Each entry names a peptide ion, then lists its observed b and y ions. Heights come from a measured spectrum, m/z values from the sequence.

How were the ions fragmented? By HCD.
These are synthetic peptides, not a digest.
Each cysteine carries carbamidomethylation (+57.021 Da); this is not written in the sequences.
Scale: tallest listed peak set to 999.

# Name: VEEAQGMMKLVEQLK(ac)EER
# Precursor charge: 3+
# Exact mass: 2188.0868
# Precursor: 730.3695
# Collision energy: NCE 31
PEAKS
x:175.119 intensity:140 assignment:y(1)
x:229.118 intensity:999 assignment:b(2)
x:302.158 intensity:30 assignment:y(4)^2+
x:304.162 intensity:210 assignment:y(2)
x:358.161 intensity:340 assignment:b(3)
x:358.701 intensity:20 assignment:y(5)^2+
x:429.198 intensity:120 assignment:b(4)
x:433.204 intensity:250 assignment:y(3)
x:557.257 intensity:40 assignment:b(5)
x:603.310 intensity:410 assignment:y(4)
x:614.278 intensity:10 assignment:b(6)
x:657.375 intensity:200 assignment:y(10)^2+
x:673.328 intensity:10 assignment:b(12)^2+
x:716.394 intensity:330 assignment:y(5)
x:722.895 intensity:150 assignment:y(11)^2+
x:745.319 intensity:40 assignment:b(7)
x:788.415 intensity:100 assignment:y(12)^2+
x:816.926 intensity:480 assignment:y(13)^2+
x:844.452 intensity:360 assignment:y(6)
x:876.359 intensity:40 assignment:b(8)
x:880.955 intensity:190 assignment:y(14)^2+
x:916.474 intensity:450 assignment:y(15)^2+
x:973.495 intensity:879 assignment:y(7)
x:980.995 intensity:689 assignment:y(16)^2+
x:1004.454 intensity:30 assignment:b(9)
x:1045.516 intensity:260 assignment:y(17)^2+
x:1072.563 intensity:669 assignment:y(8)
x:1117.538 intensity:110 assignment:b(10)
x:1185.647 intensity:509 assignment:y(9)
x:1216.606 intensity:30 assignment:b(11)
x:1313.742 intensity:190 assignment:y(10)
x:1444.783 intensity:110 assignment:y(11)
x:1575.823 intensity:20 assignment:y(12)
x:1632.845 intensity:40 assignment:y(13)

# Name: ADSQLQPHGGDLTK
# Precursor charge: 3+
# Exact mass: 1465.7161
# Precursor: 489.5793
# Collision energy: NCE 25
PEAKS
x:147.113 intensity:170 assignment:y(1)
x:187.071 intensity:340 assignment:b(2)
x:248.160 intensity:50 assignment:y(2)
x:274.103 intensity:150 assignment:b(3)
x:361.245 intensity:110 assignment:y(3)
x:364.190 intensity:100 assignment:y(7)^2+
x:412.717 intensity:400 assignment:y(8)^2+
x:476.746 intensity:180 assignment:y(9)^2+
x:533.293 intensity:500 assignment:y(5)
x:590.314 intensity:130 assignment:y(6)
x:597.317 intensity:300 assignment:y(11)^2+
x:640.833 intensity:649 assignment:y(12)^2+
x:698.347 intensity:999 assignment:y(13)^2+
x:727.373 intensity:40 assignment:y(7)
x:824.426 intensity:659 assignment:y(8)
x:952.485 intensity:50 assignment:y(9)
x:1065.569 intensity:50 assignment:y(10)

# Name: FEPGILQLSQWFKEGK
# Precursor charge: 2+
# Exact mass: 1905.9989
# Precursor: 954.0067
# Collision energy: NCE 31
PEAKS
x:147.113 intensity:30 assignment:y(1)
x:204.134 intensity:150 assignment:y(2)
x:277.118 intensity:140 assignment:b(2)
x:333.177 intensity:140 assignment:y(3)
x:431.193 intensity:60 assignment:b(4)
x:461.272 intensity:180 assignment:y(4)
x:544.277 intensity:90 assignment:b(5)
x:608.340 intensity:150 assignment:y(5)
x:625.830 intensity:10 assignment:y(10)^2+
x:657.361 intensity:30 assignment:b(6)
x:682.372 intensity:60 assignment:y(11)^2+
x:738.914 intensity:10 assignment:y(12)^2+
x:767.425 intensity:40 assignment:y(13)^2+
x:785.419 intensity:30 assignment:b(7)
x:794.420 intensity:120 assignment:y(6)
x:815.951 intensity:999 assignment:y(14)^2+
x:880.954 intensity:10 assignment:b(15)^2+
x:898.503 intensity:10 assignment:b(8)
x:922.478 intensity:70 assignment:y(7)
x:1009.510 intensity:280 assignment:y(8)
x:1122.594 intensity:190 assignment:y(9)
x:1250.653 intensity:160 assignment:y(10)
x:1363.737 intensity:190 assignment:y(11)
x:1533.842 intensity:10 assignment:y(13)
x:1630.895 intensity:40 assignment:y(14)